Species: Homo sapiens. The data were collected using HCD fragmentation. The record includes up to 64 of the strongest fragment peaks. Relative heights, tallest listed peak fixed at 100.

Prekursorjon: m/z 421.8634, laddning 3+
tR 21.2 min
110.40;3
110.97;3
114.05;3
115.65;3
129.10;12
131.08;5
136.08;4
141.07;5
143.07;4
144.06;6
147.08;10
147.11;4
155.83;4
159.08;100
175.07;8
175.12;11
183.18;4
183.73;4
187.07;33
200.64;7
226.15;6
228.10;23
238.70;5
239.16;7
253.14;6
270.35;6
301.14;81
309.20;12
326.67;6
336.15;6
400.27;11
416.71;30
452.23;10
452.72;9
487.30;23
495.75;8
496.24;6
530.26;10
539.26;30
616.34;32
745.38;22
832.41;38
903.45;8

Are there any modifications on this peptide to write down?
No, none.

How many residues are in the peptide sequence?
The peptide has 12 residues.

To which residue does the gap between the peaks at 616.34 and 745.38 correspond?
The gap amounts to 129.04; the matching residue is glutamate (E) at residue mass 129.04.

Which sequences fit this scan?
DASSASEESPKR (confidence 99%)

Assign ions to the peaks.
internal SS-CO: 147.08
a2: 159.08
internal SS: 175.07
y1: 175.12
b2: 187.07
y3++: 200.64
internal PK: 226.15
y3: 400.27
y7++: 416.71
y8++: 452.23
y4: 487.30
y9++: 495.75
y10-H2O++: 530.26
y10++: 539.26
y5: 616.34
y6: 745.38
y7: 832.41
y8: 903.45

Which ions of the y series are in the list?
y1, y3, y4, y5, y6, y7, y8, y9 and y10.

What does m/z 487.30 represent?
The ion observed at m/z 487.30 is y4. It represents the last 4 residues (SPKR), charge 1+.